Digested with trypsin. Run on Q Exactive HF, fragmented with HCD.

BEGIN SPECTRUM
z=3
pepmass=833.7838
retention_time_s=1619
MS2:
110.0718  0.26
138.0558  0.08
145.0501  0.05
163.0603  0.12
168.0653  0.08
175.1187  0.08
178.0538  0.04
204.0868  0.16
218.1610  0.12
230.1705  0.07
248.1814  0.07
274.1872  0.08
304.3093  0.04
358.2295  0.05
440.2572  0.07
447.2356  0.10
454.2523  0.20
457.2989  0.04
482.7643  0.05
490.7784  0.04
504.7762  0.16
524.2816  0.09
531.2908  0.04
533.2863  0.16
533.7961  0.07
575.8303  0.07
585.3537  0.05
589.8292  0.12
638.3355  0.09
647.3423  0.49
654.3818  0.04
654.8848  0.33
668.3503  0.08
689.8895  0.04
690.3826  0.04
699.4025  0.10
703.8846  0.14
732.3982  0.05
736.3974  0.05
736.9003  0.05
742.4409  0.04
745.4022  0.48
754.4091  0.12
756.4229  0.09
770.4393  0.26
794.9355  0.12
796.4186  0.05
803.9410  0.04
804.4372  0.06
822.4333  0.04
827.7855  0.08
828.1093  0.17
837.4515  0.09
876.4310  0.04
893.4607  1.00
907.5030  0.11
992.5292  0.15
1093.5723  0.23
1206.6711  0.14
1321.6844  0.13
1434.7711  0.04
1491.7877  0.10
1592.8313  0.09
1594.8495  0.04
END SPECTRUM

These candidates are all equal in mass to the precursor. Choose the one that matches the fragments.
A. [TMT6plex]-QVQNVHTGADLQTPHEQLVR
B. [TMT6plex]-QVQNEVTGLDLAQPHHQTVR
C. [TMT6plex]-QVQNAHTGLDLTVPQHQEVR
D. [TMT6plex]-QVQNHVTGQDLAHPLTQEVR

Candidate C.

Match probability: 99%
Peak assignments:
  893.4607 y7
  647.3423 b10 2+
  745.4022 b12-H2O 2+
  110.0718 immonium H
  770.4393 b5
  1093.5723 y9
  454.2523 b6 2+
  828.1093 p-NH3 3+
  533.2863 b8 2+
  504.7762 b7 2+
  992.5292 y8
  703.8846 b11 2+
  1206.6711 y10
  1321.6844 y11
  589.8292 b9 2+
  794.9355 b13-H2O 2+
  754.4091 b12 2+
  907.5030 b6
  447.2356 y7 2+
  1491.7877 y13
  699.4025 b4
  638.3355 b10-H2O 2+
  1592.8313 y14
  524.2816 b8-H2O 2+
  668.3503 y5
  175.1187 y1
  274.1872 y2
  827.7855 p-H2O 3+
  230.1705 intact tag
  804.4372 b13 2+ 13C
  358.2295 b1
  585.3537 b3
  796.4186 y6
  803.9410 b13 2+
  742.4409 a5
  876.4310 y7-NH3
  531.2908 y4
  457.2989 b2
  1434.7711 y12